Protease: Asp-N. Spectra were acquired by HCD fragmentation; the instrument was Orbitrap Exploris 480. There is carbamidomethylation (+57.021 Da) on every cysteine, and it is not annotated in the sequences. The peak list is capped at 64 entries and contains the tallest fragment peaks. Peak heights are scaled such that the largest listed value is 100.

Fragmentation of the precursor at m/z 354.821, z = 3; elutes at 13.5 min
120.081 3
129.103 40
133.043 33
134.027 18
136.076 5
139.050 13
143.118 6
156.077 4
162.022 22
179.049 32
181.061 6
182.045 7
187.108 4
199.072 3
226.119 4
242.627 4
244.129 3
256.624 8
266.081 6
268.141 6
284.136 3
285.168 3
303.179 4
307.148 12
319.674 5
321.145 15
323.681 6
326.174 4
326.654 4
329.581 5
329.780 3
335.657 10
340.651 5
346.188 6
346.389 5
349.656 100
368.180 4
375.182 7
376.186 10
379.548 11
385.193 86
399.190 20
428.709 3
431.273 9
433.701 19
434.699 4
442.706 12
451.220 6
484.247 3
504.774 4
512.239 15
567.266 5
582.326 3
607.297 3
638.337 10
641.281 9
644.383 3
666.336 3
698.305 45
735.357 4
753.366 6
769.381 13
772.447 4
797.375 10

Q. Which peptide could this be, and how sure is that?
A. MSRHEGVSC
How sure: almost certain

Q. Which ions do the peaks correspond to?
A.
133.043  imm(C(cam))
179.049  y1
187.108  internal VS
226.119  internal GVS-H2O
244.129  internal GVS
256.624  b4(2+)
266.081  y2
321.145  b5(2+)
340.651  b6-H2O(2+)
349.656  b6(2+)
375.182  b3
399.190  b7(2+)
433.701  b8-H2O(2+)
442.706  b8(2+)
484.247  a4
512.239  b4
641.281  b5
698.305  b6
769.381  a7
797.375  b7